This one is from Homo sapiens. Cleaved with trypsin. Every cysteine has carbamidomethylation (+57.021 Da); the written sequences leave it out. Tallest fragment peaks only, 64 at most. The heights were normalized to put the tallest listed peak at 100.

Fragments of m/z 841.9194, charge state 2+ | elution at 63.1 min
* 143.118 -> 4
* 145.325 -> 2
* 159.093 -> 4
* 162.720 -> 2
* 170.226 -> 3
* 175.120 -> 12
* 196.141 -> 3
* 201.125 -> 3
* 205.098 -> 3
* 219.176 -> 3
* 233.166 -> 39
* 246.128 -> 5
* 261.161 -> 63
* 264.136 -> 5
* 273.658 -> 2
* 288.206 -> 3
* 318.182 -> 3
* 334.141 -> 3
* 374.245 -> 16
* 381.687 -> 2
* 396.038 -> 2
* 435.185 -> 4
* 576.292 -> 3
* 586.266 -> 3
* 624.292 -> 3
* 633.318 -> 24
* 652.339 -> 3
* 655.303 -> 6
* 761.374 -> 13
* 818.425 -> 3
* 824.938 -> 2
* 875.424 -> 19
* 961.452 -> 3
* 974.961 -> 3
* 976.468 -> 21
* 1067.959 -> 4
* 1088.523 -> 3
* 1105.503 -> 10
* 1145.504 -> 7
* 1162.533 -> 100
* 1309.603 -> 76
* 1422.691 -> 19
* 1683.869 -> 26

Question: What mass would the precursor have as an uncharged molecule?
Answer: M = (m/z − 1.00728) × 2 = 1681.824 Da.

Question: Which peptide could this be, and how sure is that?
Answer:
1) FLLFGETNQGCQIR | very high, 99%

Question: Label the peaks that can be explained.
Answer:
175.120	y1
205.098	int FG
233.166	a2
261.161	b2
288.206	y2
318.182	int LFG
334.141	int FGE
374.245	b3
576.292	y4
633.318	y5
655.303	y11++
761.374	y6
875.424	y7
976.468	y8
1105.503	y9
1145.504	y10-NH3
1162.533	y10
1309.603	y11
1422.691	y12

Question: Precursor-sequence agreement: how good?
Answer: Error -0.2 ppm vs. calculated m/z 841.9196.

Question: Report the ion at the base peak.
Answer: m/z 1162.533 is y10: the last 10 residues (GETNQGCQIR), charge 1+.